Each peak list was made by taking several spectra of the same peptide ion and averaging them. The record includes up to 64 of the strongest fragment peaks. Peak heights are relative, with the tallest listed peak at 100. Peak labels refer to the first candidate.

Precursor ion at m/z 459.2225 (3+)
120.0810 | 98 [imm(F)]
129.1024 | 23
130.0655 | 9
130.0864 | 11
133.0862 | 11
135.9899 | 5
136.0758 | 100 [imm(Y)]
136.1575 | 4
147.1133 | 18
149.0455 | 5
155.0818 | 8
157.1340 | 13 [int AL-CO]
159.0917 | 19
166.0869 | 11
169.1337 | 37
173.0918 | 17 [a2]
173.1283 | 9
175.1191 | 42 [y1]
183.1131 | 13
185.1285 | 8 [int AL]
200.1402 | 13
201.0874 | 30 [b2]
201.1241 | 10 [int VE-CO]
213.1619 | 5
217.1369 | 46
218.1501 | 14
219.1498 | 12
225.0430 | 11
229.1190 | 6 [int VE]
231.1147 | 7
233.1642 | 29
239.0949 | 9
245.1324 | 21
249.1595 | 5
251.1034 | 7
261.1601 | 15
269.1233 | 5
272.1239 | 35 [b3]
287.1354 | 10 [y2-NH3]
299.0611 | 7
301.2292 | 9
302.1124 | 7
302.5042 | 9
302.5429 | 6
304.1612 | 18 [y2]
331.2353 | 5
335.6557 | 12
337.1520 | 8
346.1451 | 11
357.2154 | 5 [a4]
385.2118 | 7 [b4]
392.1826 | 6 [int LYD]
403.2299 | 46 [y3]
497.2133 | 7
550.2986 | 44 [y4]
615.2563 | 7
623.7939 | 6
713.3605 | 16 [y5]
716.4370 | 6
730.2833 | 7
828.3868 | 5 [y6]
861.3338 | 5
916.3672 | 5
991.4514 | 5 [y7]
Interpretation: AEALYDYFVER
Estimated probability: 0.99
Mods: none; Chemical formula: C64H90N14O20; Calculated mass: 1374.6456 Da; Matched intensity: 51%; Organism: Escherichia coli; Residues whose order the peaks leave open: A1-E2

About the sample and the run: The sample material stems from Escherichia coli. Peptides were fragmented with HCD.